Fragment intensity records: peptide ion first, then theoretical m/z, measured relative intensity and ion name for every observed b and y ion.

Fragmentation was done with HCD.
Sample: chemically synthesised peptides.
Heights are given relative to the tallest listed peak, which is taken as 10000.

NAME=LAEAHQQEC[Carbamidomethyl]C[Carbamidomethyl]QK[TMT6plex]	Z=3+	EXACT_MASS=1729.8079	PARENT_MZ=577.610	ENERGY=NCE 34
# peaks
185.128 <3899>[b2]  314.171 <400>[b3]
332.686 <900>[y3++]  376.276 <10000>[y1]
389.696 <400>[b7++]  412.701 <400>[y4++]
454.217 <1000>[b8++]  504.334 <8701>[y2]
522.267 <1400>[b5]  650.326 <1700>[b6]
664.365 <7002>[y3]  673.811 <1600>[y8++]
709.329 <700>[y9++]  773.851 <600>[y10++]
778.384 <2300>[b7]  809.369 <2100>[y11++]
824.396 <3401>[y4]  907.427 <3000>[b8]
953.438 <1600>[y5]  1067.458 <600>[b9]
1081.497 <1700>[y6]  1209.555 <1000>[y7]

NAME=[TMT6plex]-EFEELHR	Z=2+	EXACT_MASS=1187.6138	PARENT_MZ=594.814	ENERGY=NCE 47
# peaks
175.119 <10000>[y1]  312.178 <1400>[y2]
359.213 <4199>[b1]  425.262 <1801>[y3]
506.281 <2100>[b2]  554.305 <900>[y4]
635.324 <4600>[b3]  683.347 <200>[y5]
764.366 <4900>[b4]  830.416 <800>[y6]
877.450 <600>[b5]

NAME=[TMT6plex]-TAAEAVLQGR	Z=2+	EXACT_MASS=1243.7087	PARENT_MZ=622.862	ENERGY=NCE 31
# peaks
175.119 <2700>[y1]  232.140 <600>[y2]
331.218 <2200>[b1]  360.199 <500>[y3]
386.719 <400>[y7++]  402.255 <1600>[b2]
473.292 <1700>[b3]  572.352 <600>[y5]
602.335 <3899>[b4]  643.389 <3501>[y6]
673.372 <6602>[b5]  772.440 <10000>[b6]
843.468 <3101>[y8]  885.524 <4500>[b7]
914.505 <6099>[y9]  1013.583 <1300>[b8]
1070.604 <2400>[b9]

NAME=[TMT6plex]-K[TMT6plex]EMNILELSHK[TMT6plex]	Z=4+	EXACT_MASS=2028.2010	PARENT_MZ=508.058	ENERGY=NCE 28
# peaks
257.171 <4285>[y2++]  300.687 <2856>[y3++]
357.229 <1428>[y4++]  376.276 <2856>[y1]
481.281 <1428>[b4++]  513.335 <2856>[y2]
537.823 <4285>[b5++]  594.365 <2856>[b6++]
600.367 <2856>[y3]  658.886 <10000>[b7++]
715.428 <2856>[b8++]  758.944 <1428>[b9++]

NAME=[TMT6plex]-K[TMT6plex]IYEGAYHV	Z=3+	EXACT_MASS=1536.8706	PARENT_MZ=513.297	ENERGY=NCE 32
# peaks
118.086 <100>[y1]  255.145 <2600>[y2]
294.218 <200>[b1++]  350.760 <300>[b2++]
418.208 <200>[y3]  432.291 <300>[b3++]
496.813 <700>[b4++]  525.323 <1600>[b5++]
560.842 <8901>[b6++]  642.374 <10000>[b7++]
710.903 <200>[b8++]  1120.677 <300>[b6]

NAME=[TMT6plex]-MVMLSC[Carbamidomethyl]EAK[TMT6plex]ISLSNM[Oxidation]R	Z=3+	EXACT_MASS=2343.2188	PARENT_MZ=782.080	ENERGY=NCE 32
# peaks
175.119 <6113>[y1]  361.211 <7222>[b1]
460.279 <4722>[b2]  523.229 <833>[y4]
591.320 <4167>[b3]  597.347 <833>[y8++]
632.866 <3611>[y9++]  704.404 <3889>[b4]
723.345 <1666>[y6]  754.906 <10000>[b9++]
777.402 <8057>[y11++]  791.436 <3057>[b5]
811.448 <6943>[b10++]  820.919 <2500>[y12++]
836.429 <1666>[y7]  854.964 <4722>[b11++]
877.461 <1389>[y13++]  911.506 <6665>[b12++]
942.981 <1945>[y14++]  955.022 <1666>[b13++]
992.515 <2500>[y15++]  1012.043 <1945>[b14++]
1080.509 <2222>[b7]  1085.561 <3057>[b15++]

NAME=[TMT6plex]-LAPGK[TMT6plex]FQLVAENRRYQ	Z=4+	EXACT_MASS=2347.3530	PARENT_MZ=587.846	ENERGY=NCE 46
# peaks
147.076 <900>[y1]  310.140 <500>[y2]
311.675 <200>[y4++]  343.254 <5601>[b1]
368.696 <2200>[y5++]  414.291 <7002>[b2]
433.217 <100>[y6++]  463.315 <10000>[b5++]
466.241 <1000>[y3]  511.344 <200>[b3]
518.270 <200>[y8++]  536.850 <3799>[b6++]
568.366 <800>[b4]  574.812 <200>[y9++]
600.879 <4199>[b7++]  622.342 <100>[y4]
628.380 <200>[b13+++]  638.841 <100>[y10++]
645.697 <400>[y14+++]  657.421 <1000>[b8++]
669.376 <300>[y15+++]  706.955 <200>[b9++]
712.376 <200>[y11++]  736.385 <300>[y5]
865.427 <100>[y6]  936.465 <300>[y7]
968.042 <200>[y14++]  1035.533 <200>[y8]
1148.617 <100>[y9]

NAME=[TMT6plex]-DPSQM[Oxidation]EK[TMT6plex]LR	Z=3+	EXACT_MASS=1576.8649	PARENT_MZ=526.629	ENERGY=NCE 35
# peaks
175.119 <2500>[y1]  288.203 <200>[y2]
323.234 <1500>[y3++]  345.197 <10000>[b1]
387.755 <400>[y4++]  442.250 <300>[b2]
529.282 <900>[b3]  617.345 <3301>[y8++]
645.842 <400>[b7++]  657.341 <700>[b4]
702.384 <500>[b8++]